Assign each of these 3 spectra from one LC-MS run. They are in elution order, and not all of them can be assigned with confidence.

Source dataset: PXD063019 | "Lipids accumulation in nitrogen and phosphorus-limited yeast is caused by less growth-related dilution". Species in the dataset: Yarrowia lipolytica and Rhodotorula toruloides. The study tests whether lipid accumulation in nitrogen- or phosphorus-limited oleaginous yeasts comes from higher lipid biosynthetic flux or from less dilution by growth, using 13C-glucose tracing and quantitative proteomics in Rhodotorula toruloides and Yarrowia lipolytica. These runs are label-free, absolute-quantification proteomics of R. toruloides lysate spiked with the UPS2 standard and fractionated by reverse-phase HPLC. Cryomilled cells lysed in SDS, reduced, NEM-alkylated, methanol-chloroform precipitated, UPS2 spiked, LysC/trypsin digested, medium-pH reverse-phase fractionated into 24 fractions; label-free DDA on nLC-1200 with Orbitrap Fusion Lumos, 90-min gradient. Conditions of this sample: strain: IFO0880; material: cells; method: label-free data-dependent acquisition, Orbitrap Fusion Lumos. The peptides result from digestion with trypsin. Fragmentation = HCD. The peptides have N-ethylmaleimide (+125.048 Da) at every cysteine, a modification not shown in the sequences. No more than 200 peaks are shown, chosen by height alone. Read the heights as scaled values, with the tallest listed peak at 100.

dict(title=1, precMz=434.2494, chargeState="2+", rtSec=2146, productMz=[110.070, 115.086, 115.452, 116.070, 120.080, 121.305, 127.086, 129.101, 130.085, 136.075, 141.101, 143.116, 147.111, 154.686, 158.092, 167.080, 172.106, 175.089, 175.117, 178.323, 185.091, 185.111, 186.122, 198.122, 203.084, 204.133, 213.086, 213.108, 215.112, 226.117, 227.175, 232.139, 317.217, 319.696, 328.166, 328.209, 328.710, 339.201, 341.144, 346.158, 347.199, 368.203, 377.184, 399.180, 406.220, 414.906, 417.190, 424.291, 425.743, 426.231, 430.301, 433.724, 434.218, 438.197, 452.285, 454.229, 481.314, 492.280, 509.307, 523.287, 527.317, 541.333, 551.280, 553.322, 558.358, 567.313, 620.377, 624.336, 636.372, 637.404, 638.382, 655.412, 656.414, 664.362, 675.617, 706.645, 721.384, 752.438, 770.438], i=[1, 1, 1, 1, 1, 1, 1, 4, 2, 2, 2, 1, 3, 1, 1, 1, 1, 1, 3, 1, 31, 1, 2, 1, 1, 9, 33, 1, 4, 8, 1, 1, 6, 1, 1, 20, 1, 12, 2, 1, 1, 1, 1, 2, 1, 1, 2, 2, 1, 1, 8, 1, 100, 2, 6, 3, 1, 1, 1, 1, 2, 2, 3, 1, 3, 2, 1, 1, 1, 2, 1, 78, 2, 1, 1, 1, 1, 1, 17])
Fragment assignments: {"129.101": "y1-H2O", "130.085": "y1-NH3", "147.111": "y1", "185.091": "a2", "186.122": "y2-H2O", "198.122": "internal PQ-CO", "204.133": "y2", "213.086": "b2", "226.117": "internal PQ", "227.175": "internal LL", "317.217": "y3", "319.696": "y6-NH3(2+)", "328.209": "y6(2+)", "328.710": "y6(2+) isotope", "339.201": "internal PQL", "341.144": "internal DPQ", "430.301": "y4", "438.197": "b4", "452.285": "internal PQLL", "454.229": "internal DPQL", "509.307": "internal PQLLG", "523.287": "a5", "541.333": "y5-NH3", "551.280": "b5", "558.358": "y5", "636.372": "a6", "638.382": "y6-NH3", "655.412": "y6", "656.414": "y6 isotope", "664.362": "b6", "721.384": "b7", "770.438": "y7"}
Candidates:
1. PDPQLLGK, probability 0.99
Elemental formula: C39H66N10O12 | Share of listed intensity explained: 64% | Residues the ladder does not order: none

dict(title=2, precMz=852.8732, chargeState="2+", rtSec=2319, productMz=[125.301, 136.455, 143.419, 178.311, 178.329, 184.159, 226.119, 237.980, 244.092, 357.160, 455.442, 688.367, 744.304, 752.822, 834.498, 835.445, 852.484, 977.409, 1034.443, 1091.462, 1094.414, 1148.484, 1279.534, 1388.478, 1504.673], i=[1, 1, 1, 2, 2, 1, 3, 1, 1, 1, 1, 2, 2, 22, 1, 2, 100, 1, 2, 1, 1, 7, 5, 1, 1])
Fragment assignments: {"226.119": "internal PQ", "357.160": "internal PQM", "744.304": "y16-NH3(2+)", "752.822": "y16(2+)", "977.409": "y10", "1034.443": "y11", "1091.462": "y12", "1148.484": "y13", "1279.534": "y14"}
Candidates:
1. SLPQMGGGGGGGEDMQAR, probability 0.90
Elemental formula: C66H109N23O26S2 | Share of listed intensity explained: 27% | Cleavage: one end was not made by the enzyme | Residues the ladder does not order: S1-L2, P3-Q4, G9-R18

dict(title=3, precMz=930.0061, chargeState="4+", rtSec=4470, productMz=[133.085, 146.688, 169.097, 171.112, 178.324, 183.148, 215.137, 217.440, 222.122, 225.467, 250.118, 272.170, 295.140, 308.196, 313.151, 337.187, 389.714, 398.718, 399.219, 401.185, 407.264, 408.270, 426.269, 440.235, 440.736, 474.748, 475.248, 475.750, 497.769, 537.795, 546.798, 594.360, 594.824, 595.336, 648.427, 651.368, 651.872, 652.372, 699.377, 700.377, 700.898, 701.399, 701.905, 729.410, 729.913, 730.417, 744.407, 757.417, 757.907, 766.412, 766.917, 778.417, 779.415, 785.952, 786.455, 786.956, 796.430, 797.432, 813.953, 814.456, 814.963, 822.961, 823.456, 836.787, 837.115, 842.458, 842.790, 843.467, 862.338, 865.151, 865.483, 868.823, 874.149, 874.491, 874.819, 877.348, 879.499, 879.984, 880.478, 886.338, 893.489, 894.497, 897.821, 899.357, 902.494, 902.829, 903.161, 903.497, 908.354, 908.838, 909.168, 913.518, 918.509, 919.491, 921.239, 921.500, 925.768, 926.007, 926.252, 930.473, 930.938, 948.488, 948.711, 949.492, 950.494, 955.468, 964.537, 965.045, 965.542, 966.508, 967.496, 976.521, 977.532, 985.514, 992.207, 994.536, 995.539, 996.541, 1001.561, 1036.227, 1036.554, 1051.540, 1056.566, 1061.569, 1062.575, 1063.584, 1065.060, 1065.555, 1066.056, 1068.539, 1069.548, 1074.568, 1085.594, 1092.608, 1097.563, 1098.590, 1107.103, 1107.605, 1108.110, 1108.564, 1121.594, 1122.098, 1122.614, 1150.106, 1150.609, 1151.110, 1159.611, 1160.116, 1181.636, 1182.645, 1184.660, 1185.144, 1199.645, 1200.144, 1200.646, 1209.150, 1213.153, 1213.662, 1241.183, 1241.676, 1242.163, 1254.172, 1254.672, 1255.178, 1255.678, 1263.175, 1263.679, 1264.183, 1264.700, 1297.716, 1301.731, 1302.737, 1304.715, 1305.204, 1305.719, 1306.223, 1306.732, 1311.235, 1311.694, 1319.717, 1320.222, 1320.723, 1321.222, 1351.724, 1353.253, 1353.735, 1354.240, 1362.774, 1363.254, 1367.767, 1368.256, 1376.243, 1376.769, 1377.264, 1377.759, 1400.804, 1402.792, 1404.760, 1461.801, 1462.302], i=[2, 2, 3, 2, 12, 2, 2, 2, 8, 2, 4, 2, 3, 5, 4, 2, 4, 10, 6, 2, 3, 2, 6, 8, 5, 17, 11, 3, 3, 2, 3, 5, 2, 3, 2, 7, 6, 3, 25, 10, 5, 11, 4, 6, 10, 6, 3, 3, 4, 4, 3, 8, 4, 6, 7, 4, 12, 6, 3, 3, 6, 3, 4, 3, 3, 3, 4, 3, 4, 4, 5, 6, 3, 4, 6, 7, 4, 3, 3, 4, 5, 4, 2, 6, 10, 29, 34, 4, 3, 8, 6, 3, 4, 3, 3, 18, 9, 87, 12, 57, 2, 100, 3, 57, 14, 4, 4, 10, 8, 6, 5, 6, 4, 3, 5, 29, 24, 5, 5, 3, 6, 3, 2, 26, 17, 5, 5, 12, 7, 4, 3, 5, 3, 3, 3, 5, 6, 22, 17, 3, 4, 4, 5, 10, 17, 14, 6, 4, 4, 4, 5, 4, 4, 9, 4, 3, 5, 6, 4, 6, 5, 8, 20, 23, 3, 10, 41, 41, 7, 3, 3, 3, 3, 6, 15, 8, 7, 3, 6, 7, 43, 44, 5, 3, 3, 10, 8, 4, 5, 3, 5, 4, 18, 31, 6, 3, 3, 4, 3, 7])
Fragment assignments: {"169.097": "internal PA", "171.112": "internal GL", "215.137": "internal TL", "272.170": "y2", "308.196": "internal PPL", "313.151": "internal TPGG", "337.187": "internal PAPA", "389.714": "y8-H2O(2+)", "398.718": "y8(2+)", "399.219": "y8(2+) isotope", "401.185": "internal PAMT", "407.264": "internal PPLV", "426.269": "b4", "440.235": "y9(2+)", "440.736": "y9(2+) isotope", "474.748": "y10-H2O(2+)", "475.248": "y10-H2O(2+) isotope", "475.750": "y10-H2O(2+) 2nd isotope", "497.769": "b10(2+)", "594.360": "b6", "594.824": "b12(2+)", "651.368": "b13(2+)", "651.872": "b13(2+) isotope", "652.372": "b13(2+) 2nd isotope", "699.377": "y7", "700.377": "y7 isotope", "700.898": "b14(2+)", "729.410": "b15(2+)", "729.913": "b15(2+) isotope", "730.417": "b15(2+) 2nd isotope", "778.417": "y8-H2O", "779.415": "y8-H2O isotope", "785.952": "b16(2+)", "786.455": "b16(2+) isotope", "786.956": "b16(2+) 2nd isotope", "796.430": "y8", "797.432": "y8 isotope", "814.456": "b17(2+)", "842.458": "b27(3+)", "842.790": "b27(3+) isotope", "893.489": "b9", "894.497": "b9 isotope", "948.488": "y10-H2O", "949.492": "y10-H2O isotope", "950.494": "y10-H2O 2nd isotope", "964.537": "b20(2+)", "976.521": "b10-H2O", "977.532": "b10-H2O isotope", "994.536": "b10", "995.539": "b10 isotope", "996.541": "b10 2nd isotope", "1061.569": "y11-H2O", "1062.575": "y11-H2O isotope", "1063.584": "y11-H2O 2nd isotope", "1065.060": "y23-H2O(2+)", "1065.555": "y23-H2O(2+) isotope", "1066.056": "y23-H2O(2+) 2nd isotope", "1074.568": "b11-NH3", "1098.590": "b23-NH3(2+)", "1107.103": "b23(2+)", "1121.594": "y24-H2O(2+)", "1122.098": "y24-H2O(2+) isotope", "1150.106": "y25-H2O(2+)", "1150.609": "y25-NH3(2+)", "1151.110": "y25-NH3(2+) isotope", "1181.636": "b38(3+)", "1199.645": "y26-H2O(2+)", "1200.144": "y26-NH3(2+)", "1200.646": "y26-NH3(2+) isotope", "1254.172": "b27-H2O(2+)", "1254.672": "b27-NH3(2+)", "1255.178": "b27-NH3(2+) isotope", "1255.678": "b27-NH3(2+) 2nd isotope", "1263.175": "b27(2+)", "1301.731": "b13", "1302.737": "b13 isotope", "1304.715": "y28-H2O(2+)", "1305.204": "y28-NH3(2+)", "1319.717": "b28(2+)", "1353.735": "y29-NH3(2+)", "1354.240": "y29-NH3(2+) isotope", "1400.804": "b14"}
Candidates:
1. KPLSPAPAMTPPLVGLGGSRPSTPGGTLLST[Dehydrated]PPATSAPR, probability 0.30
2. KPLSPAPAMTPPLVGLGGSRPSTPGGTLLS[Dehydrated]TPPATSAPR, probability 0.05
Localization is not certain.